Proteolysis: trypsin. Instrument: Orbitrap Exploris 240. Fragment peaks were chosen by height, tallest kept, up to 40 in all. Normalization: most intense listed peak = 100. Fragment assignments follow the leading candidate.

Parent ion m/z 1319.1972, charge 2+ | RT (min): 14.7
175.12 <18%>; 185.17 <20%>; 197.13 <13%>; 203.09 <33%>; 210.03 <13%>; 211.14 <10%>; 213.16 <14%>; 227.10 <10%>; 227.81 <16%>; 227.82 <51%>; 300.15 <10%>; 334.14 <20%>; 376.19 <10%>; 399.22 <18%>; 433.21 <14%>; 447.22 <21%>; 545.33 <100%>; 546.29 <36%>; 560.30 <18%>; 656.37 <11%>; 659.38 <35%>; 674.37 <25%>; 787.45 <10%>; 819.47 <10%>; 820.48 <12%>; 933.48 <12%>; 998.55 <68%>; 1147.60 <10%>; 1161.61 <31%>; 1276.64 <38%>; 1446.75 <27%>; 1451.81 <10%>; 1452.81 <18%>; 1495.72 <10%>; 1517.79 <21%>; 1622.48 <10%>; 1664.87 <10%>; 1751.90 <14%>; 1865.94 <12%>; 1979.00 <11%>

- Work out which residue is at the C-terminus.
  The residue is lysine (K).

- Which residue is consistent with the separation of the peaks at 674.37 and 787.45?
  Peak-to-peak difference 113.08; matches leucine or isoleucine (L/I), residue mass 113.08.

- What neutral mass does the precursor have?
  2636.380 Da, found by subtracting 1.00728 from the m/z and multiplying the difference by 2.

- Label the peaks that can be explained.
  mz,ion
185.17,a2
213.16,b2
227.10,internal EP
300.15,internal DAI
334.14,internal FDA
376.19,internal IFD
399.22,internal PSLT
447.22,internal IFDA
545.33,y5
546.29,b5
656.37,y6-H2O
659.38,b6
674.37,y6
787.45,y7
933.48,y17 2+
998.55,y9
1161.61,y10
1276.64,y11
1446.75,y13
1517.79,y14
1664.87,y15
1751.90,y16
1865.94,y17
1979.00,y18

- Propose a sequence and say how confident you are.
  VIFDAILNSFAGIDYPNIEPSLTK
How sure: near certain

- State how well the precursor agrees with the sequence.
  A theoretical m/z of 1319.1942 puts the error at +2.3 ppm.

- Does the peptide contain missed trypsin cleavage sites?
  No, none.